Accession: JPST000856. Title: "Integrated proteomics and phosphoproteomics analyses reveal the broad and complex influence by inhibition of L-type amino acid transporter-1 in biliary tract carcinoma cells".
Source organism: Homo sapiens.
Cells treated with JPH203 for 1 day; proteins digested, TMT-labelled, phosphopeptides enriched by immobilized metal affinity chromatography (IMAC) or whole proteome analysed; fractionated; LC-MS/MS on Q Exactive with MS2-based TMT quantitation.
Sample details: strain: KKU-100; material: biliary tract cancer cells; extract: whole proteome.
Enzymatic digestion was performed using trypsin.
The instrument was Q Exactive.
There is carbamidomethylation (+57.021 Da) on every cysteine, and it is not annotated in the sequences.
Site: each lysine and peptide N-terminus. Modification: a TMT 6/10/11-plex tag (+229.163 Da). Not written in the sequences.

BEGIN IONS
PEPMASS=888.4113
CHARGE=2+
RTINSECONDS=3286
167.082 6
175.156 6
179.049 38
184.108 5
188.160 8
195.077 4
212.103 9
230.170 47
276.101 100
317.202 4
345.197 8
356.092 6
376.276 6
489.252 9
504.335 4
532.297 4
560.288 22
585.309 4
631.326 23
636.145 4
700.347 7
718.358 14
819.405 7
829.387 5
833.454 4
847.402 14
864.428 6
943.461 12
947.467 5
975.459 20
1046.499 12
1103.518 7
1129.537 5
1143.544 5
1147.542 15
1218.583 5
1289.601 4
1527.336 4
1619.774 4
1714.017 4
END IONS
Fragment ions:
ion	m/z
y(1)+ +C	179.049
y(2)+ +P	276.101
b(1)+ +D	345.197
b(3)+ +SG	489.252
b(4)+ +A	560.288
b(5)+ +A	631.326
b(6)+ +S	718.358
b(7)+ +E	847.402
b(8)+ +Q	975.459
b(9)+ +A	1046.499
b(10)+ +T	1147.542
b(11)+ +A	1218.583
b(6)-H2O+	700.347
b(7)-H2O+	829.387
b(10)-H2O+	1129.537
a(1)+	317.202
a(4)+	532.297
a(7)+	819.405
a(8)+	947.467
PN-CO internal	184.108
PN internal	212.103
tag ion	230.170
Best candidate: DSGAASEQATAAPNPC
Posterior probability: 99%
Modifications: only the fixed ones
Elemental formula: C68[13C]4H115N20[15N]O29S
Error: +4.8 ppm
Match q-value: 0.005
Protein: Lipase maturation factor 2 (LMF2, Q9BU23)
Residues: 681-696
Precursor neutral mass: 1774.808 Da
Termini: one end was not made by the enzyme
Order taken from the database: S2-G3, A12-N14